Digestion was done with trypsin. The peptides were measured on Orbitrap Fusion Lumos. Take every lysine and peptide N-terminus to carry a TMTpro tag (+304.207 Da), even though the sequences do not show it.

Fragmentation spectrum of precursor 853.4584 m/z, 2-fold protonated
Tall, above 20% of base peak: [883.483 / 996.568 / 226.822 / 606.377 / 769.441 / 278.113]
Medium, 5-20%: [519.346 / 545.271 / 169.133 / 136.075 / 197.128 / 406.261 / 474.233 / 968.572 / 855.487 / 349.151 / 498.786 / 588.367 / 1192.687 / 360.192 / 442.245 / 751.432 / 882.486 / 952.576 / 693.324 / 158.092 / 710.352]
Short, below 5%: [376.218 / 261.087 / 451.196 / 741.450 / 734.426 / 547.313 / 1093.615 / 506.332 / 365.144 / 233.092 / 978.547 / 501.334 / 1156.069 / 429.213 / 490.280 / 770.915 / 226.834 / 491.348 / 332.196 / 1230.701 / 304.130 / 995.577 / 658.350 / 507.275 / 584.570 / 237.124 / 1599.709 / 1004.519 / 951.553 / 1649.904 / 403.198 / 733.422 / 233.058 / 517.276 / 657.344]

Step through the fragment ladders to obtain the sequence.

Since the precursor at m/z 853.4584 has charge 2+, its neutral mass is 1704.902 Da.

b ions read from the N-terminal end; the starting point is a proton (1.007):
b1 406.261: +405.254 = T with the terminal +304.21
b2 519.346: +113.085 = L/I
b3 606.377: +87.031 = S
b4 769.441: +163.064 = Y
b5 883.483: +114.042 = N
b6 996.568: +113.085 = L/I
b7 1093.615: +97.047 = P
b8 1192.687: +99.072 = V
Step from the last b ion to MH+ less water: 495.21 = unidentified residues

These singly charged ions give only part of the sequence: TLSYNLPV(495.21 Da). Each L may be isoleucine.

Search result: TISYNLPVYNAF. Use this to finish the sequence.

495.21 = YNAF (calculated 495.212)
Its calculated mass is 1704.905 Da, and the precursor gives 1704.902.

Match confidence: 99%
Annotation: 136.08 = immonium Y, 169.13 = int PV-CO, 197.13 = int PV, 237.12 = y2, 278.11 = int YN, 349.15 = int YNA, 360.19 = int PVY, 365.14 = int SYN, 406.26 = b1, 474.23 = int PVYN, 491.35 = a2, 501.33 = b2-H2O, 519.35 = b2, 545.27 = int PVYNA, 588.37 = b3-H2O, 606.38 = b3, 693.32 = y6-NH3, 710.35 = y6, 741.45 = a4, 751.43 = b4-H2O, 769.44 = b4, 855.49 = a5, 883.48 = b5, 968.57 = a6, 996.57 = b6, 1093.62 = b7, 1192.69 = b8